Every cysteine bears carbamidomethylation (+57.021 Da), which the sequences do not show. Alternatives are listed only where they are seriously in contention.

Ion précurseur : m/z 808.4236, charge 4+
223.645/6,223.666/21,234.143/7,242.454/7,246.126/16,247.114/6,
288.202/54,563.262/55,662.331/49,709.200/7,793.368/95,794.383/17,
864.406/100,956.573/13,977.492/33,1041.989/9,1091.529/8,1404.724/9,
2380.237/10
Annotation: 234.143 [b4-NH3^2+], 288.202 [y2], 563.262 [y4], 662.331 [y5], 793.368 [y6], 864.406 [y7], 977.492 [y8]
Potential peptides:
* IEKLEKPVIAAVNGFALGGGCELAMVCDIR, toss-up
Observed mass: 3229.665 Da

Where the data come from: Sample source (organism): Nitrososphaera viennensis EN76. Experimental condition: strain: EN76; material: cells; treatment: copper limitation (TETA chelator); time: 13 days; extract: TRIzol protein extract. Proteins were cut into peptides with trypsin. Acquisition was done on Q Exactive Plus. Fragment m/z values are singly charged equivalents where a charge could be assigned, and as recorded otherwise.